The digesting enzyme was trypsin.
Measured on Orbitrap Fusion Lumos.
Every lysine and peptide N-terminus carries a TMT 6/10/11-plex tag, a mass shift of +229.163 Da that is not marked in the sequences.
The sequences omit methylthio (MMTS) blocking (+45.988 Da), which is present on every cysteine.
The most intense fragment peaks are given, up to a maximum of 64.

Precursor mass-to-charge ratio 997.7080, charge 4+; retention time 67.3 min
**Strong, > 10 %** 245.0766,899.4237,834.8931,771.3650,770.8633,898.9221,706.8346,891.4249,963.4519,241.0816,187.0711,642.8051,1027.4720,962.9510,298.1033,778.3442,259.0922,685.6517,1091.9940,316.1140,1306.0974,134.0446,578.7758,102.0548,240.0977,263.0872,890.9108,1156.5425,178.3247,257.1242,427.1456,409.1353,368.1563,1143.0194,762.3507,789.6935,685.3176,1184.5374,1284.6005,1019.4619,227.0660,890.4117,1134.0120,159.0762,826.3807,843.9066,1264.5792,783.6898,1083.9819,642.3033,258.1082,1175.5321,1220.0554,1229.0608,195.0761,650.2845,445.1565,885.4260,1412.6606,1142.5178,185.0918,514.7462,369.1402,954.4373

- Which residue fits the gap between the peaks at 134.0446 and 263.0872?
  It works out to 129.0426, which fits glutamate (E) (residue mass 129.0426).

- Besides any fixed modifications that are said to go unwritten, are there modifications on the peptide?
  Negative.

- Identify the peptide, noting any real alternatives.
  AACEQLHQQQQQQQEETTAATLLLQGEEEGEED, secure, 99%

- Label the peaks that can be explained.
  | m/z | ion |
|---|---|
| 134.0446 | y1 |
| 263.0872 | y2 |
| 650.2845 | b4 |
| 778.3442 | b5 |
| 891.4249 | b6 |
| 514.7462 | b7(2+) |
| 1156.5425 | b8 |
| 578.7758 | b8(2+) |
| 1284.6005 | b9 |
| 642.8051 | b9(2+) |
| 1412.6606 | b10 |
| 706.8346 | b10(2+) |
| 770.8633 | b11(2+) |
| 834.8931 | b12(2+) |
| 898.9221 | b13(2+) |
| 962.9510 | b14(2+) |
| 1027.4720 | b15(2+) |
| 1091.9940 | b16(2+) |
| 1142.5178 | b17(2+) |
| 245.0766 | y2-18 |
| 762.3507 | b11-17(2+) |
| 826.3807 | b12-17(2+) |
| 890.4117 | b13-17(2+) |
| 954.4373 | b14-17(2+) |
| 1134.0120 | b17-17(2+) |
| 1184.5374 | b18-17(2+) |
| 1220.0554 | b19-17(2+) |
| 1306.0974 | b21-17(2+) |
| 159.0762 | int. GE-28 |
| 187.0711 | int. GE |
| 240.0977 | int. EQ-18 |
| 241.0816 | int. EE-18 |
| 257.1242 | int. QQ |
| 258.1082 | int. EQ |
| 259.0922 | int. EE |
| 298.1033 | int. GEE-18 |
| 316.1140 | int. GEE |
| 445.1565 | int. GEEE |
| 102.0548 | Imm-E |
| 771.3650 | b11(2+) M+1 |
| 890.9108 | b13-17(2+) M+1 |
| 899.4237 | b13(2+) M+1 |
| 963.4519 | b14(2+) M+1 |
| 1143.0194 | b17(2+) M+1 |

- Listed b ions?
  b4, b5, b6, b7, b8, b9, b10, b11, b12, b13, b14, b15, b16 and b17.

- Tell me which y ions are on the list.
  y1 and y2.